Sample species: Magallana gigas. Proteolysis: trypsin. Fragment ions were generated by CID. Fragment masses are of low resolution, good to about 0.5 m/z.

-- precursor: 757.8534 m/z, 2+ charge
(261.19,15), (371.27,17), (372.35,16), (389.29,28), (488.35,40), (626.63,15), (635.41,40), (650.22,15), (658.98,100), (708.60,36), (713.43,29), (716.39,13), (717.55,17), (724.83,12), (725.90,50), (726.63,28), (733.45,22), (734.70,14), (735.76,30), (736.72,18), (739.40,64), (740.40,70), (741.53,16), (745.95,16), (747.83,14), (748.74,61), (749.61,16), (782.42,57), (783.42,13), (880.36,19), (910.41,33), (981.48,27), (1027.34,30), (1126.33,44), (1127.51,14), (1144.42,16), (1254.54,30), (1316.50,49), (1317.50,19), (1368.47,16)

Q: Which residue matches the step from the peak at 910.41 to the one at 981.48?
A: The interval measures 71.07 and matches alanine (A), residue mass 71.04.

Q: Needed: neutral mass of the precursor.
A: 1513.692 Da = 2 × (m/z − 1.00728).

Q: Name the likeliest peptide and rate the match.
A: VVGDM[Dioxidation]AQFM[Oxidation]VQNK, probability 90%

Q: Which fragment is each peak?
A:
* 261.19 = y(2)
* 389.29 = y(3)
* 488.35 = y(4)
* 635.41 = y(5)
* 782.42 = y(6)
* 910.41 = y(7)
* 981.48 = y(8)
* 1144.42 = y(9)
* 1316.50 = y(11)
* 658.98 = y(11)²⁺
* 708.60 = y(12)²⁺
* 371.27 = b(4)
* 733.45 = b(7)
* 880.36 = b(8)
* 1027.34 = b(9)
* 1126.33 = b(10)
* 1254.54 = b(11)
* 1368.47 = b(12)
* 716.39 = b(7)-NH3
* 748.74 = precursor-H2O²⁺
* 783.42 = y(6) M+1
* 1127.51 = b(10) M+1
* 1317.50 = y(11) M+1

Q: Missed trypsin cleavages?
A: No site was missed.

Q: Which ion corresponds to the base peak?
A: At m/z 658.98: y(11)²⁺, corresponding to the last 11 residues (GDMAQFMVQNK), charge 2+.

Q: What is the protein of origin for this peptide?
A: pyruvate carboxylase (CGI_10017251, K1QHI5), residues 1107 to 1119; the same sequence is also encoded elsewhere (other genes: 2).

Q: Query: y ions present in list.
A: y2, y3, y4, y5, y6, y7, y8, y9, y11 and y12.